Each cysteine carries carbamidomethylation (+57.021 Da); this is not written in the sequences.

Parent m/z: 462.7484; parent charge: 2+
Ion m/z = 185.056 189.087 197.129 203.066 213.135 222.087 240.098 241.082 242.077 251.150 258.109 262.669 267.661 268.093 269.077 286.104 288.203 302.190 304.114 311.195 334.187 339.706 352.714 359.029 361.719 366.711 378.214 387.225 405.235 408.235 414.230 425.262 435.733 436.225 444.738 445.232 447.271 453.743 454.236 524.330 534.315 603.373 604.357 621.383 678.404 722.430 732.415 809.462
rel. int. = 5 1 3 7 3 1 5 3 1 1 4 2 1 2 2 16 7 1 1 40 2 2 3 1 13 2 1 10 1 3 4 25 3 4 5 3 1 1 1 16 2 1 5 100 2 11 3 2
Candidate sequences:
  N(deam)STPVHLR (99%)
Mods: deamidation on N1; Mass error: -0.3 ppm; Share of listed intensity explained: 80%; Backbone bonds with an ion: 6 of 7; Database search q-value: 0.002; Source protein: NADH-ubiquinone oxidoreductase (CTHT_0010950, G0S0R3); Organism: Chaetomium thermophilum; Order not fixed by the main ion series: L7-R8
Peak assignments: b_2-H2O at 185.056; internal ST at 189.087; internal PV at 197.129; b_2 at 203.066; internal HL at 251.150; y_4++ at 262.669; b_3-H2O at 286.104; y_2 at 288.203; b_3 at 304.114; y_5++ at 311.195; internal PVH at 334.187; y_6-H2O++ at 352.714; y_6++ at 361.719; y_7++ at 405.235; y_3-NH3 at 408.235; y_3 at 425.262; internal PVHL at 447.271; p-H2O++ at 453.743; p-NH3++ at 454.236; y_4 at 524.330; y_5-NH3 at 604.357; y_5 at 621.383; y_6 at 722.430; y_7 at 809.462

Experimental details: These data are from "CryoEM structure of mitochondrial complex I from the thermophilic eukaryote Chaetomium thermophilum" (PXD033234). The sample material stems from Thermochaetoides thermophila. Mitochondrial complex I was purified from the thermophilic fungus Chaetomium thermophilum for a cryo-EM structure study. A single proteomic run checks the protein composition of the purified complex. Recorded for this sample: material: purified mitochondrial complex I. The enzyme used for digestion was trypsin. Fragmentation by HCD; spectra measured on Orbitrap Fusion Lumos.